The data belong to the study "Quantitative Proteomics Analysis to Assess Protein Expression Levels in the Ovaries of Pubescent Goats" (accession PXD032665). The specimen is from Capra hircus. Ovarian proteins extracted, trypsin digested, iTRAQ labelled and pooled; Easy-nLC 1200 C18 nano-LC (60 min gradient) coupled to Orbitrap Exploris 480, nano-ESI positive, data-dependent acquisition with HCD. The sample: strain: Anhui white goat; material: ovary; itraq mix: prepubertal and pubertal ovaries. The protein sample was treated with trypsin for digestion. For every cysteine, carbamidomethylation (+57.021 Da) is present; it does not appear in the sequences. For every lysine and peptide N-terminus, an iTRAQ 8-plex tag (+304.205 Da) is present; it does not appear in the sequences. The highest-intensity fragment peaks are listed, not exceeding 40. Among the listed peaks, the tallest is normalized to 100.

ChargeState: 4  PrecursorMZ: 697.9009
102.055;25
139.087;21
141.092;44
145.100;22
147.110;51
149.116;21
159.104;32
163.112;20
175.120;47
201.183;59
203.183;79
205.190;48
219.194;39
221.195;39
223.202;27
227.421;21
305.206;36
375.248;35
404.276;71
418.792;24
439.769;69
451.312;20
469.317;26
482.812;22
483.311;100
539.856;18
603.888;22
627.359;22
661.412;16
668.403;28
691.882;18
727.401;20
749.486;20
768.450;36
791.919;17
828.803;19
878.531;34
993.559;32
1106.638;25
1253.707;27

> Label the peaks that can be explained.
y1 +R	175.120
y4 +AAK	749.486
y4(2+)	375.248
y5 +E	878.531
y5(2+)	439.769
y6 +D	993.559
y7 +L	1106.638
y8 +F	1253.707
y8(2+)	627.359
y9(2+) +E	691.882
y10(2+) +A	727.401
y11(2+) +E	791.919
b1 +V	404.276
b2(2+) +K	418.792
b3(2+) +E	483.311
b4(2+) +I	539.856
b5(2+) +Q	603.888
b6(2+) +E	668.403
b8(2+) +AE	768.450
immonium E	102.055

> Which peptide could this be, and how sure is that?
VKEIQEAEFLDEAAKR [99%]

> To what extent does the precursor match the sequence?
That is an error of -5.5 ppm, since the calculated m/z is 697.9047.